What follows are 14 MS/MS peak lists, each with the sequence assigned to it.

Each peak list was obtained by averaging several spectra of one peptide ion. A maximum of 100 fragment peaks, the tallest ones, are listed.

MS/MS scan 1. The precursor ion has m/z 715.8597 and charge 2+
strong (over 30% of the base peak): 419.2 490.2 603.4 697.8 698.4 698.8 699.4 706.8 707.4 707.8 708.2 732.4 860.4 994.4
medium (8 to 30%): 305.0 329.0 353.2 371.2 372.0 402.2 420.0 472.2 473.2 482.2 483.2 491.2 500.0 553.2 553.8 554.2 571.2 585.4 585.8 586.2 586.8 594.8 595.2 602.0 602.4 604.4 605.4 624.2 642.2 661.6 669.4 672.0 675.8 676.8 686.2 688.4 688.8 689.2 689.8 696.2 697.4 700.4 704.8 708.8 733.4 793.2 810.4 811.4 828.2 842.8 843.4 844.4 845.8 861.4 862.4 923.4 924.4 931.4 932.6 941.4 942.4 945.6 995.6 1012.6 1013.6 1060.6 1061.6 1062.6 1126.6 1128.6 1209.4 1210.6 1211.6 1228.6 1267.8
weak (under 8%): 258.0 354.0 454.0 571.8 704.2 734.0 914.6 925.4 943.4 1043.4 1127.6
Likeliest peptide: ELQEAQELANTGK [0.99]
Modifications: none | Residues whose order the peaks leave open: E1-L2, T11-K13
Peak assignments:
305.0 → y3
353.2 → b3-H2O
371.2 → b3
402.2 → y4-NH3
419.2 → y4
472.2 → a4 or y5-H2O
473.2 → y5-NH3
482.2 → b4-H2O
490.2 → y5
491.2 → y5 M+1
553.2 → b5-H2O
571.2 → b5
594.8 → y11++
603.4 → y6
604.4 → y6 M+1
706.8 → p-H2O++
732.4 → y7
733.4 → y7 M+1
810.4 → b7-H2O
811.4 → b7-H2O M+1
860.4 → y8
861.4 → y8 M+1
914.6 → y9-NH3
923.4 → b8-H2O
931.4 → y9
932.6 → y9 M+1
941.4 → b8
942.4 → b8 M+1
994.4 → b9-H2O
995.6 → b9-H2O M+1
1012.6 → b9
1013.6 → b9 M+1
1043.4 → y10-NH3
1060.6 → y10
1061.6 → y10 M+1
1126.6 → b10
1127.6 → b10 M+1

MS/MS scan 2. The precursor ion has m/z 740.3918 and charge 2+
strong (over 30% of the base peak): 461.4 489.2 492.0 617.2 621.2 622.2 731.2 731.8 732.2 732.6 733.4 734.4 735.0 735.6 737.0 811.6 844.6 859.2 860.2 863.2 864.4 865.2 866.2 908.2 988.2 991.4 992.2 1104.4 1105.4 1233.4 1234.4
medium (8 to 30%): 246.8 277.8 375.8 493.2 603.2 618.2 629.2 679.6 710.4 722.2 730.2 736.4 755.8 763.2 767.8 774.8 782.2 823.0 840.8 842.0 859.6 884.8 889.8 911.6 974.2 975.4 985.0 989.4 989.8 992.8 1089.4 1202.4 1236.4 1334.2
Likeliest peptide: FVELQEIETIMK [0.99]
Modifications: none | Residues whose order the peaks leave open: F1-V2, M11-K12
Peak assignments:
246.8 → b2
277.8 → y2
375.8 → b3
489.2 → b4
492.0 → y4
603.2 → y5-H2O
617.2 → b5
618.2 → b5 M+1
621.2 → y5
731.2 → p-H2O++
734.4 → y6
859.2 → b7
863.2 → y7
988.2 → b8
991.4 → y8
1089.4 → b9
1104.4 → y9
1105.4 → y9 M+1
1202.4 → b10
1233.4 → y10
1234.4 → y10 M+1

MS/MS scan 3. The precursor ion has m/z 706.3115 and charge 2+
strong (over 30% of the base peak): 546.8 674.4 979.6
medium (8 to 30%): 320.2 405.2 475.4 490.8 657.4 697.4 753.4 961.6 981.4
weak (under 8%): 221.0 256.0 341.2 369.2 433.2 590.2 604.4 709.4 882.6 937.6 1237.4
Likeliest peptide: GM[+15.9949]DIPEYDGKDR [0.99]
Modifications: oxidation on M2 | Residues whose order the peaks leave open: G1-M2, G9-D11
Peak assignments:
320.2 → b3
405.2 → a4
433.2 → b4
475.4 → y4
546.8 → y9++
590.2 → y5
604.4 → y10++
697.4 → p-H2O++
753.4 → y6
882.6 → y7
937.6 → b8
961.6 → y8-H2O
979.6 → y8
1237.4 → b11

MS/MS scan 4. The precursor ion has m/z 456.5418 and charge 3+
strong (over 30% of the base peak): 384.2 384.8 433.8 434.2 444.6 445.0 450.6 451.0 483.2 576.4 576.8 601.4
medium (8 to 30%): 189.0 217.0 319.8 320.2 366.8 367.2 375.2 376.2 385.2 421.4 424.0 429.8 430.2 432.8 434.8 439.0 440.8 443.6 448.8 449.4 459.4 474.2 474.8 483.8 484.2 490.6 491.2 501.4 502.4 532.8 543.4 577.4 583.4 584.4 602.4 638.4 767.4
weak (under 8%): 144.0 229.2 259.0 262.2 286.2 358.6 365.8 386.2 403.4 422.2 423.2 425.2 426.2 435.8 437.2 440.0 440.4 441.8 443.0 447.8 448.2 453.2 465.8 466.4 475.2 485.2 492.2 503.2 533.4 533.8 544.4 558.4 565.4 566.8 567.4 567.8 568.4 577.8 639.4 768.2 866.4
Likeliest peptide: DTSVVVEM[+15.9949]DNSR [0.99]
Modifications: oxidation on M8 | Residues whose order the peaks leave open: D1-T2, D9-N10, S11-R12
Peak assignments:
189.0 → a2 or y3++
217.0 → b2
262.2 → y2
286.2 → b3-H2O
319.8 → y5++
375.2 → a4 or y6-H2O++
384.2 → y6++
403.4 → b4
433.8 → y7++
450.6 → p-H2O+++
483.2 → y8++
491.2 → y4
492.2 → y4 M+1
502.4 → b5
503.2 → b5 M+1
532.8 → y9++
576.4 → y10++
583.4 → b6-H2O
584.4 → b6-H2O M+1
601.4 → b6
602.4 → b6 M+1
638.4 → y5
639.4 → y5 M+1
767.4 → y6
866.4 → y7

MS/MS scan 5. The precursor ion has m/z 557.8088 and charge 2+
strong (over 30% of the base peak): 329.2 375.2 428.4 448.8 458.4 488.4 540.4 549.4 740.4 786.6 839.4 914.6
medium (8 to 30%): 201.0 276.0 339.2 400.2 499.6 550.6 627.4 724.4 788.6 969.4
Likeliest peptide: AEQVQALVEK [0.99]
Modifications: none | Residues whose order the peaks leave open: A1-E2, Q5-A6, E9-K10
Peak assignments:
201.0 → b2
276.0 → y2
329.2 → b3
375.2 → y3
400.2 → a4
428.4 → b4
488.4 → y4
627.4 → b6
740.4 → b7
786.6 → y7
839.4 → b8
914.6 → y8

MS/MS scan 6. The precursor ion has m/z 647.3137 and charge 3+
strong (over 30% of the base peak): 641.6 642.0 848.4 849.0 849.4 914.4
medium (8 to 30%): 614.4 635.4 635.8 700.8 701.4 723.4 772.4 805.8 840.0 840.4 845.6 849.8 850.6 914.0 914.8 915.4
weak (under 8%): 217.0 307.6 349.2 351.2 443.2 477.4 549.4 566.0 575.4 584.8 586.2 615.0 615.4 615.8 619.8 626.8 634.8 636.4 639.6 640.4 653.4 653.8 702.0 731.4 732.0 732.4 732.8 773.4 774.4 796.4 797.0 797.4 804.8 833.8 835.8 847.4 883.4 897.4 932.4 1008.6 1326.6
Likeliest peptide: LMSFRPIYC[+57.0215]ASHQSSR [0.99]
Modifications: carbamidomethylation on C9 | Residues whose order the peaks leave open: S3-F4, P6-I7
Peak assignments:
349.2 → y3
351.2 → y6++
477.4 → y4
584.8 → b9++
614.4 → y5
635.4 → b5
641.6 → p-H2O+++
653.4 → y11++
701.4 → y6
723.4 → b12-H2O++
731.4 → y12++
772.4 → y7
773.4 → y7 M+1
845.6 → b7
848.4 → y14++
883.4 → b15++
914.4 → y15++
932.4 → y8
1008.6 → b8
1326.6 → b11

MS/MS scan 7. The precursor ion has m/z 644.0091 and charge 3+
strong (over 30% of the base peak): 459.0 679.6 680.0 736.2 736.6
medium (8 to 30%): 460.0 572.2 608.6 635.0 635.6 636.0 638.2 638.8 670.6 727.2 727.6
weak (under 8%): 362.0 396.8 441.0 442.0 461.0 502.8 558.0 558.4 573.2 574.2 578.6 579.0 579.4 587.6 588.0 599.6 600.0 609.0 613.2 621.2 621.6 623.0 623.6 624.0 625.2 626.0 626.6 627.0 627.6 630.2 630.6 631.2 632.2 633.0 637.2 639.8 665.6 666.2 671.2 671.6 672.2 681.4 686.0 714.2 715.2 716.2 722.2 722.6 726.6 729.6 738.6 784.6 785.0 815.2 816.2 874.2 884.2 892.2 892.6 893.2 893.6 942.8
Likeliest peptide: ATNSEKEIELTAALPSQK [0.90]
Modifications: none | Residues whose order the peaks leave open: A1-T11, S16-K18
Peak assignments:
362.0 → y3
459.0 → y4
460.0 → y4 M+1
572.2 → y5
573.2 → y5 M+1
608.6 → b11++
635.6 → b12-H2O++ or b12-NH3++
638.2 → p-H2O+++
670.6 → b13-H2O++
679.6 → b13++
727.2 → b14-H2O++
736.2 → b14++

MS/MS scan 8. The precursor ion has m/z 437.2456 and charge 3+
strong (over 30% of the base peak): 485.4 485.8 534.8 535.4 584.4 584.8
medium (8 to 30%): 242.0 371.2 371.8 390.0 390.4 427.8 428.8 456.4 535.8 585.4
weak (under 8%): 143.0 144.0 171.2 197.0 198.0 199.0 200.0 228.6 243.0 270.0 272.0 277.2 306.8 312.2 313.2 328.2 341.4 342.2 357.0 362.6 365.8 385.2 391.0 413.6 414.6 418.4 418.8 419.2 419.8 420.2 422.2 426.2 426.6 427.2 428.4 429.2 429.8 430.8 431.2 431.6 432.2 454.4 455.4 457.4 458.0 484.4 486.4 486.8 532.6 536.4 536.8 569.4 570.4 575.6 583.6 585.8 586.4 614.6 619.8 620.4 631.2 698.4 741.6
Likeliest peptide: AAVVLDERPSPR [0.99]
Modifications: none | Residues whose order the peaks leave open: E7-R8, P9-R12
Peak assignments:
242.0 → b3 or y6-H2O+++
371.2 → y6++
390.0 → y10+++
427.8 → b8++
428.8 → y7++
454.4 → b5
455.4 → b5 M+1
456.4 → y4
457.4 → y4 M+1
485.4 → y8++
534.8 → y9++
569.4 → b6
570.4 → b6 M+1
584.4 → y10++

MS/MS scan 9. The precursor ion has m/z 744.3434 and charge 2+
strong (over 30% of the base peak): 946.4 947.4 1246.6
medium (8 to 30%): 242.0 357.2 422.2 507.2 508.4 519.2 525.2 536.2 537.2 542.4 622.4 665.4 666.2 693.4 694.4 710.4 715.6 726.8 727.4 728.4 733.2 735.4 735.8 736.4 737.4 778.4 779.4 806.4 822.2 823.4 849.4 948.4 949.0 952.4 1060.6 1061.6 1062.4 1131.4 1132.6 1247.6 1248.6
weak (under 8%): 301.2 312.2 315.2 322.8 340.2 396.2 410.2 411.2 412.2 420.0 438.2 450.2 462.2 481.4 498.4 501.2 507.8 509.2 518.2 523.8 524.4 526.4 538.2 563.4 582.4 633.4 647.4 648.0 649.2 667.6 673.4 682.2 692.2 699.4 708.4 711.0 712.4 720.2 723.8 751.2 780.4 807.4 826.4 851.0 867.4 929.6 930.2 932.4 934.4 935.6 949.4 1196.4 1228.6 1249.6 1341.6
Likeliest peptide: LQDANPALENC[+57.0215]DK [0.99]
Modifications: carbamidomethylation on C11 | Residues whose order the peaks leave open: L1-Q2, C11-D12
Peak assignments:
242.0 → b2
340.2 → b3-NH3
357.2 → b3
410.2 → b4-H2O
411.2 → b4-NH3
422.2 → y3
518.2 → y4-H2O
519.2 → y4-NH3
524.4 → b5-H2O
525.2 → b5-NH3
536.2 → y4
537.2 → y4 M+1
542.4 → b5
622.4 → b6-NH3
665.4 → y5
693.4 → b7-NH3
710.4 → b7
735.4 → p-H2O++
778.4 → y6
779.4 → y6 M+1
806.4 → b8-NH3
807.4 → b8-NH3 M+1
823.4 → b8
849.4 → y7
934.4 → b9-H2O
935.6 → b9-NH3
946.4 → y8
947.4 → y8 M+1
952.4 → b9
1060.6 → y9
1061.6 → y9 M+1
1131.4 → y10
1132.6 → y10 M+1
1228.6 → y11-H2O
1246.6 → y11
1247.6 → y11 M+1
1341.6 → b12

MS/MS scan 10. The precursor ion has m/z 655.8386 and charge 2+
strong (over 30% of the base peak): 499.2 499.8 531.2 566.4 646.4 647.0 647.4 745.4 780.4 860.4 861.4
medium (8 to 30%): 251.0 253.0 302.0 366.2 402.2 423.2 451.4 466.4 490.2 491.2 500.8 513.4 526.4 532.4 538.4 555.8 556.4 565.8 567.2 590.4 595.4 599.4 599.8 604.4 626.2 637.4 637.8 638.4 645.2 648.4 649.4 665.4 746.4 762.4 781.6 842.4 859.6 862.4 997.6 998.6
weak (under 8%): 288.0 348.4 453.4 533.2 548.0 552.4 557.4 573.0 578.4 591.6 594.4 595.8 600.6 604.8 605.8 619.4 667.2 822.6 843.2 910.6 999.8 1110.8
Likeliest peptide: ISLHDVDENIR [0.99]
Modifications: none | Residues whose order the peaks leave open: N9-R11
Peak assignments:
402.2 → y3
423.2 → a4
451.4 → b4
499.2 → y8++
531.2 → y4
555.8 → y9++
566.4 → b5
599.4 → y10++
646.4 → y5
647.0 → p-H2O++
665.4 → b6
745.4 → y6
746.4 → y6 M+1
762.4 → b7-H2O
780.4 → b7
781.6 → b7 M+1
842.4 → y7-H2O
860.4 → y7
861.4 → y7 M+1
997.6 → y8
998.6 → y8 M+1

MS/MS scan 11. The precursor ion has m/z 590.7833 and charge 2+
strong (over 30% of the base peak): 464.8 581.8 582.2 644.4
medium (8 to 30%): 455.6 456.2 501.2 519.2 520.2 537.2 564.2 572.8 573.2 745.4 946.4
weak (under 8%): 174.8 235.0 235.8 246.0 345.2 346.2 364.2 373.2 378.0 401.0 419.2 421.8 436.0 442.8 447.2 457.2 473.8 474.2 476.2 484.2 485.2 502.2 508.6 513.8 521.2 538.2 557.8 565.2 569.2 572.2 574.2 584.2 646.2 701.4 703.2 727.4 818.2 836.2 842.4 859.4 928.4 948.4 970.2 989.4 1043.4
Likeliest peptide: FSSNTPSDVAR [0.99]
Modifications: none | Residues whose order the peaks leave open: F1-S2, P6-D8, A10-R11
Peak assignments:
235.0 → b2
246.0 → y2
345.2 → y3
373.2 → y7++
419.2 → b4-NH3
464.8 → y9-H2O++
473.8 → y9++
519.2 → b5-H2O
537.2 → b5
581.8 → p-H2O++
644.4 → y6
703.2 → b7-H2O
727.4 → y7-H2O
745.4 → y7
836.2 → b8
842.4 → y8-NH3
859.4 → y8
928.4 → y9-H2O
946.4 → y9
989.4 → b10-NH3

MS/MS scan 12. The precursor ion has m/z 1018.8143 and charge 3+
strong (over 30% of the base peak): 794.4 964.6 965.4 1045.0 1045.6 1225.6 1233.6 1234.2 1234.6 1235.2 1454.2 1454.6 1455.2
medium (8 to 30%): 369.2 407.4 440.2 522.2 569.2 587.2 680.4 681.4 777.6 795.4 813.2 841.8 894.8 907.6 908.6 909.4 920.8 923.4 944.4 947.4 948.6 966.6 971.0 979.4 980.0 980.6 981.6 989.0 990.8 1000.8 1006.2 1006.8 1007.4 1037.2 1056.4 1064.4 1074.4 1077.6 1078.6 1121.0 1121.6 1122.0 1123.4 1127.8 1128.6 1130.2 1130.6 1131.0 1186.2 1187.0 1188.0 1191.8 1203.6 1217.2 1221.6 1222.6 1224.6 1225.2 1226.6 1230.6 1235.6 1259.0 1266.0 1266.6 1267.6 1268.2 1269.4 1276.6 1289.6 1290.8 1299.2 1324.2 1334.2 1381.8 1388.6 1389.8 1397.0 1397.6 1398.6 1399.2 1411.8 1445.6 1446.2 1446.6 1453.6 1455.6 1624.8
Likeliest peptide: EEQAEPDGTEVADKIAYLMGLNSADM[+15.9949]LK [0.99]
Modifications: oxidation on M26 | Residues whose order the peaks leave open: E1-A4, D7-M19, S23-A24, M26-L27
Peak assignments:
369.2 → b3-H2O
407.4 → y3
440.2 → b4-H2O
522.2 → y4
569.2 → b5-H2O
587.2 → b5
680.4 → y6
794.4 → y7
907.6 → y8
964.6 → y9
965.4 → y9 M+1
1186.2 → y22++
1188.0 → b22++
1234.6 → y23++
1299.2 → y24++
1454.6 → b27++

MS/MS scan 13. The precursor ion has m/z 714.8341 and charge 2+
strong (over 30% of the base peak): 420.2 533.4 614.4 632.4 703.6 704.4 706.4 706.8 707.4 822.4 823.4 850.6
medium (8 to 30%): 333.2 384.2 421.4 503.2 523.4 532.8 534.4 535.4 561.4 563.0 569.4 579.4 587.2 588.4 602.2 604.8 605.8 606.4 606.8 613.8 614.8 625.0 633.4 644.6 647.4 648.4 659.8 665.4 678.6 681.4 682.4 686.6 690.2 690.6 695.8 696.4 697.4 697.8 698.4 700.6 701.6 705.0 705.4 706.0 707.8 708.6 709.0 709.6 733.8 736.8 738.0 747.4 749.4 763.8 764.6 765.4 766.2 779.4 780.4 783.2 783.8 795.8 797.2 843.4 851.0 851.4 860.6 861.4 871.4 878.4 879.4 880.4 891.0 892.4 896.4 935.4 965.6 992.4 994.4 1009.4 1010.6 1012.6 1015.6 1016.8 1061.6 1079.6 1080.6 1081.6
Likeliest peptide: MSMNDFAVLSTGR [0.99]
Modifications: none | Residues whose order the peaks leave open: M1-M3, T11-R13
Peak assignments:
333.2 → y3
420.2 → y4
421.4 → y4 M+1
533.4 → y5
534.4 → y5 M+1
579.4 → b5
632.4 → y6
633.4 → y6 M+1
703.6 → y7
704.4 → y7 M+1
706.0 → p-H2O++
706.8 → p-NH3++
850.6 → y8
878.4 → b8-H2O
879.4 → b8-NH3
880.4 → b8-NH3 M+1
896.4 → b8
965.6 → y9
1009.4 → b9
1079.6 → y10

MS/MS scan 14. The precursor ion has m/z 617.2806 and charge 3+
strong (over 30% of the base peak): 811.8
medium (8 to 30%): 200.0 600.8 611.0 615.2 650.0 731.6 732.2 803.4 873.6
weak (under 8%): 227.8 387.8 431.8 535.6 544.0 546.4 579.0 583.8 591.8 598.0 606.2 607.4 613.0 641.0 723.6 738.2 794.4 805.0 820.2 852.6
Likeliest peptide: NIC[+57.0215]YVITHGEEKEEE [0.90]
Modifications: carbamidomethylation on C3 | Residues whose order the peaks leave open: N1-I2, Y4-V5, T7-E15
Peak assignments:
200.0 → a2
227.8 → b2
544.0 → y9++
600.8 → y10++
611.0 → p-H2O+++
650.0 → b5 or y11++
731.6 → y12++
803.4 → y13-NH3++
811.8 → y13++

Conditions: In terms of species, the sample is from Danio rerio. Fragmentation was carried out by CID. Fragment masses are of low resolution, good to about 0.5 m/z.